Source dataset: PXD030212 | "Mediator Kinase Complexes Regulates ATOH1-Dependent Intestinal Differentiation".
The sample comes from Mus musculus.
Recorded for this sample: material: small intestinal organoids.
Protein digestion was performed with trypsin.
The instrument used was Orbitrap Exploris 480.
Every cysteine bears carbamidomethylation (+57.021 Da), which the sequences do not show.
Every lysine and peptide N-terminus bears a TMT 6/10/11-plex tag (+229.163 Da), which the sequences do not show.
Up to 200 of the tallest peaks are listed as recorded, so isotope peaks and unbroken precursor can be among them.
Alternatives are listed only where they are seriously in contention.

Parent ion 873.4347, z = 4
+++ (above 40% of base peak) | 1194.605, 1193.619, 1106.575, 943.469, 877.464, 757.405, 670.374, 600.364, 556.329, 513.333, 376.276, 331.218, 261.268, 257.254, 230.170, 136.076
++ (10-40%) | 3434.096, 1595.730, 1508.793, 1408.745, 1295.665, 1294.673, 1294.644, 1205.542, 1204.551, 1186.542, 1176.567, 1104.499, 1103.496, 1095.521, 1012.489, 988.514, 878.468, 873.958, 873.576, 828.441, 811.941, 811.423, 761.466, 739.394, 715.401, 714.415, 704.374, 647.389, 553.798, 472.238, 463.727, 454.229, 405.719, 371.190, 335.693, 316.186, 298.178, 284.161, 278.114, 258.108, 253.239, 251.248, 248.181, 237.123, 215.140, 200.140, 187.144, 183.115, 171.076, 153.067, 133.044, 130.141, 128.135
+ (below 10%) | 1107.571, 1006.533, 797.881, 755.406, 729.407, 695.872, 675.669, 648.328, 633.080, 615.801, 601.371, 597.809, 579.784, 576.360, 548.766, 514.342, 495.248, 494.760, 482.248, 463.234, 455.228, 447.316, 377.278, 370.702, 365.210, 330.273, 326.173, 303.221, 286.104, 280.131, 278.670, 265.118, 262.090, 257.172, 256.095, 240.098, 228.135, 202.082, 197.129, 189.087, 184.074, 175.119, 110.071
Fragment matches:
943.47 → b7
136.08 → imm. Y
877.46 → y5
376.28 → y1
556.33 → b3
600.36 → y3
757.41 → b5
331.22 → b1
230.17 → cleaved tag
670.37 → b4
1193.62 → y8
513.33 → y2
1106.58 → y7
1194.61 → y19^2+
714.42 → y4
1295.67 → y9 isotope
739.39 → b5-18
1508.79 → y11
130.14 → reporter
1186.54 → b9-18
1294.67 → y9
128.14 → reporter
215.14 → internal TL
828.44 → b6
1204.55 → b9
1103.50 → b8
187.14 → internal TL-28
1176.57 → y8-17
278.11 → internal YN
298.18 → internal TLT-18
316.19 → internal TLT
171.08 → internal ST-18
553.80 → y7^2+
811.42 → b6-17
704.37 → y10^2+
133.04 → imm. C(cam)
878.47 → y5 isotope
237.12 → internal TY-28
200.14 → internal NL-28
988.51 → y6-17
1104.50 → b8 isotope
494.76 → y6-17^2+
729.41 → a5
265.12 → internal TY
303.22 → a1
110.07 → imm. H
184.07 → internal NS-18
228.14 → internal NL
189.09 → internal ST
601.37 → y3 isotope
202.08 → internal NS
257.17 → y2^2+
695.87 → y10-17^2+
197.13 → internal TL-18
377.28 → y1 isotope
1107.57 → y7 isotope
Suggested sequence: TPQNSADCTYNLSSTLTLTSTQYNSHK [almost certain, 99%]
Chemical formula: C142[13C]8H238N38[15N]2O53S; Calculated mass: 3489.7088 Da; Share of listed intensity explained: 65%; Backbone bonds with an ion: 18 of 26; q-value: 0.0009; Precursor neutral mass: 3489.710 Da; Order not shown by the fragments: P2-Q3, Y10-L16, T21-Q22